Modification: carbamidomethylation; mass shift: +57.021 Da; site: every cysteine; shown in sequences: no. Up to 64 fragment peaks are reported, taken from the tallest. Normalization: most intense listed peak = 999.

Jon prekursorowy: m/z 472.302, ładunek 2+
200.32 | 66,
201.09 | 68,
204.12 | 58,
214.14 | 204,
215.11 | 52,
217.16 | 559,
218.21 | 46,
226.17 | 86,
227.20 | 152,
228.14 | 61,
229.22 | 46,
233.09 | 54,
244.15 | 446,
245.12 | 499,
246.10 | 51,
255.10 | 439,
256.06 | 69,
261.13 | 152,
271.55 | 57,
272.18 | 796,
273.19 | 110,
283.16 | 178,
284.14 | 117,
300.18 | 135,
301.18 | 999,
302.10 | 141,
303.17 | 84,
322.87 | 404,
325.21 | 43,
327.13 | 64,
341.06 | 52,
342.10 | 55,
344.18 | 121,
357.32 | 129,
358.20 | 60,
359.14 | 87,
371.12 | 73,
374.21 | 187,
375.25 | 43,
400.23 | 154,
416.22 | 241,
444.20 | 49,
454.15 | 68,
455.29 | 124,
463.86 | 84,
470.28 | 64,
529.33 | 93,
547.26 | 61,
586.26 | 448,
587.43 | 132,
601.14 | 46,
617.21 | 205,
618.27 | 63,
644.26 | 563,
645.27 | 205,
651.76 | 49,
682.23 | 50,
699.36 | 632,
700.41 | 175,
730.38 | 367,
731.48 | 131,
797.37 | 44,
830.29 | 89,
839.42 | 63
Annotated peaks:
ion	m/z
y2	244.15
y6	730.38
y5	617.21
b2	214.14
y6 iso1	731.48
y3	357.32
y2-H2O	226.17
b3	327.13
y4	470.28
y5 iso1	618.27
b7	797.37
Candidates:
1) NVIFILPK 99%
Modifications: none
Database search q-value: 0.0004
Source protein: Type II restriction enzyme BsuMI component YdjA (ydjA, O34303)
Position in protein: 57-64
Stretches of unproven order: N1-V2

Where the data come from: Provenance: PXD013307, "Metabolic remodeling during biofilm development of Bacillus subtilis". Organism of origin: Bacillus subtilis subsp. subtilis NCIB 3610 = ATCC 6051 = DSM 10. Sample conditions: strain: NCIB 3610; material: pellicle biofilm cells; time: 32 h. Digestion of the proteins employed trypsin. Fragmented by HCD. Expect fragment mass errors of up to 0.5 m/z.